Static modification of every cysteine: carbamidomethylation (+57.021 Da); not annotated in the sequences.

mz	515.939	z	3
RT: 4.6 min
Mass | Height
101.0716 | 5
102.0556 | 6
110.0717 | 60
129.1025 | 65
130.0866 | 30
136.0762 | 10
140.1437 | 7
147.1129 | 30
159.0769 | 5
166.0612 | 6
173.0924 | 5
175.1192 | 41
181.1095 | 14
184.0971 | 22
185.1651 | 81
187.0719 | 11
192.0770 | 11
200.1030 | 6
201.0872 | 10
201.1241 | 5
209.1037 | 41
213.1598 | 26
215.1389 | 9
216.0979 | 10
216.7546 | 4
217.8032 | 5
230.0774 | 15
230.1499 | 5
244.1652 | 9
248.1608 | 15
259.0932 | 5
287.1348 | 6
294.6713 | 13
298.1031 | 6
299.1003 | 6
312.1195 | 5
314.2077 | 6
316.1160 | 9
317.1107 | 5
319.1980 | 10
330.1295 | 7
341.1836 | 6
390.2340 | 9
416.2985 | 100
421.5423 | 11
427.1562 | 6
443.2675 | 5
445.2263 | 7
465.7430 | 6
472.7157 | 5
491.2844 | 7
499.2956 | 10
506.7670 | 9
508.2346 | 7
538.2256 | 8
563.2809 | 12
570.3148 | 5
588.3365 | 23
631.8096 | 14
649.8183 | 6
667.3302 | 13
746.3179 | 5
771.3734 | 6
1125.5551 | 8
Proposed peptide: VIAHGK(succ)DHPTAATK (high)
Calculated mass: 1544.7947 Da
Explained intensity: 48%
Cleavages seen: 9 of 13
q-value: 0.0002
Precursor neutral mass: 1544.795 Da
Explained peaks:
  110.07 Imm-H
  129.10 y1-H2O
  130.09 y1-NH3
  147.11 y1
  185.17 a2
  213.16 b2
  230.15 y2-H2O
  248.16 y2
  294.67 y6(2+)
  319.20 y3
  341.18 internal-PTAA
  390.23 y4
  421.54 y11(3+)
  491.28 y5
  538.23 internal-HGK(succ)D
  563.28 y10(2+)
  588.34 y6
  631.81 y11(2+)
  667.33 y12(2+)
  1125.56 y10

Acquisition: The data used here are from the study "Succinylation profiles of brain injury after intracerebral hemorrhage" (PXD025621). The sample derives from Mus musculus. The sample: strain: C57BL/6; material: brain tissue; treatment: sham (saline injection); time: 3 days after surgery; extract: succinyllysine-enriched peptides. The proteins had been digested by trypsin. Setup: Q Exactive HF, HCD.